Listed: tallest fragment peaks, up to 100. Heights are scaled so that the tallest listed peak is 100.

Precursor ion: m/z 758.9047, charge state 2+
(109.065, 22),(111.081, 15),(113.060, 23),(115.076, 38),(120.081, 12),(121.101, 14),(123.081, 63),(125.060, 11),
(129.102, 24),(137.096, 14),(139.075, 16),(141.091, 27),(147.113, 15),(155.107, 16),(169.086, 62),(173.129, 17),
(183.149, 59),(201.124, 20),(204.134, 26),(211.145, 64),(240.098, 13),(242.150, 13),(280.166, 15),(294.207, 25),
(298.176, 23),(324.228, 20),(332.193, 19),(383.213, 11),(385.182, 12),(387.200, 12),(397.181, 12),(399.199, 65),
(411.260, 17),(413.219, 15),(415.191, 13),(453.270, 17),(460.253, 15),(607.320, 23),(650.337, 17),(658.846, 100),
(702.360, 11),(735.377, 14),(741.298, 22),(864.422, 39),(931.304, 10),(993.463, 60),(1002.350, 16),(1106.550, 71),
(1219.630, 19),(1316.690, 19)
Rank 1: ISPLLEEQFQQGK
Assignment confidence: secure
Mods: none
Theoretical neutral mass: 1515.7933 Da
Mass error: +1.0 ppm
Share of listed intensity explained: 57%
Cleavages seen: 12 of 12
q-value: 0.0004
Order not fixed by the main ion series: none
Assigned peaks: {"147.113": "y1", "204.134": "y2", "332.193": "y3", "460.253": "y4", "607.320": "y5", "735.377": "y6", "864.422": "y7", "993.463": "y8", "1106.550": "y9", "1219.630": "y10", "1316.690": "y11", "658.846": "y11++", "702.360": "y12++", "201.124": "b2", "298.176": "b3", "411.260": "b4", "129.102": "y1-H2O", "650.337": "y11-NH3++", "280.166": "b3-H2O", "173.129": "a2", "183.149": "internal-PL-CO", "211.145": "internal-PL", "324.228": "internal-PLL", "453.270": "internal-PLLE", "120.081": "imm F"}

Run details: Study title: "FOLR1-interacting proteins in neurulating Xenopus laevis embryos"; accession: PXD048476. Taxonomy: Xenopus laevis. Digestion protease: trypsin. Instrument = Q Exactive.